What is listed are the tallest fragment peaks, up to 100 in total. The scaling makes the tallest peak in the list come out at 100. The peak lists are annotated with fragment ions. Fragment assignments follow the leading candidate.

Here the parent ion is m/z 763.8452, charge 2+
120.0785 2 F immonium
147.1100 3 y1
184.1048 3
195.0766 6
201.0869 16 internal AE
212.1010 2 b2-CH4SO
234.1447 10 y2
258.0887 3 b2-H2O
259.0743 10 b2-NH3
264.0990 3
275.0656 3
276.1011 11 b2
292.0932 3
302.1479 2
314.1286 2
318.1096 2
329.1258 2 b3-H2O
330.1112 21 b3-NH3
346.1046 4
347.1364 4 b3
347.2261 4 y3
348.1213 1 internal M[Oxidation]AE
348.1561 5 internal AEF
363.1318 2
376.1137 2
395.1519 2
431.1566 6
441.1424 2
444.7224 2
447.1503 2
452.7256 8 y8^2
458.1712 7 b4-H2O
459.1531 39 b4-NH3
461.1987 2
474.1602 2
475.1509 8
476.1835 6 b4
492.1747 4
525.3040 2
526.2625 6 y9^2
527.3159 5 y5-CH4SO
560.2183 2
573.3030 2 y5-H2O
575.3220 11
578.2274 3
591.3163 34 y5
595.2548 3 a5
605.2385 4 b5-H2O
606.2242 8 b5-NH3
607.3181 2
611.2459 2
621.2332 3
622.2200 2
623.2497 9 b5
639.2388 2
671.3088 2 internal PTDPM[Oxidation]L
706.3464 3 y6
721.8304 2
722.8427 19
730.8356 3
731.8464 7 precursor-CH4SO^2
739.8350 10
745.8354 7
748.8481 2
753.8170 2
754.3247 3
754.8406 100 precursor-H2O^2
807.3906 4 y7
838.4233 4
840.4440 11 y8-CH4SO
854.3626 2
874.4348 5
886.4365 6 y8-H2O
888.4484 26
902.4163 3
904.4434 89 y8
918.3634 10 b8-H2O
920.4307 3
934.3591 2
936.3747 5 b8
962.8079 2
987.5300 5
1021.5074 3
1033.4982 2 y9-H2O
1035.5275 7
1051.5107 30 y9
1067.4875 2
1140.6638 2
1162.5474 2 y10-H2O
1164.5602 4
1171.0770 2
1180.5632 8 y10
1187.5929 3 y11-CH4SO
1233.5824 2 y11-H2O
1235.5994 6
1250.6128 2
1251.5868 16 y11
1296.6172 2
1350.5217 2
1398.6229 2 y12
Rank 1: QM[Oxidation]AEFPTDPM[Oxidation]LSK
Chance of being right: 0.99
Not ruled out: n/a
Elemental formula: C65H103N15O23S2 | Calculated mass: 1525.6793 Da | Error: -2.2 ppm | Matched intensity: 71% | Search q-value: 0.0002 | Measured neutral mass: 1525.676 Da

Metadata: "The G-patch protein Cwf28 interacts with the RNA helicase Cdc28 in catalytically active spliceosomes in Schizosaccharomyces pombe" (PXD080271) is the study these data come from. The sample derives from Schizosaccharomyces pombe. The study asks which proteins associate with the essential fission yeast G-patch protein Cwf28, to place it within the spliceosome. Native Cwf28-containing complexes were isolated by tandem affinity purification from a TAP-tagged strain and identified by LC-MS/MS. Two biological replicates were each measured in technical duplicate, with no control pulldown. Tandem affinity purification of Cwf28-TAP complexes; DTT reduction, iodoacetamide alkylation, overnight trypsin digestion, C18 microtip cleanup; nanoLC C18 60-min gradient on Orbitrap Elite, DDA Top15 HCD; technical duplicates; MaxQuant iBAQ. Sample details: strain: h- cwf28-TAP::KanMX4; genotype: Cwf28 C-terminally TAP-tagged; material: tandem affinity purification eluate from cells; treatment: bait: Cwf28-TAP; medium: YE + 5S, 32 °C; extract: tandem affinity purification, tryptic digest. Digestion of the proteins employed trypsin. For these measurements the instrument was LTQ Orbitrap Elite and fragmentation was done by HCD.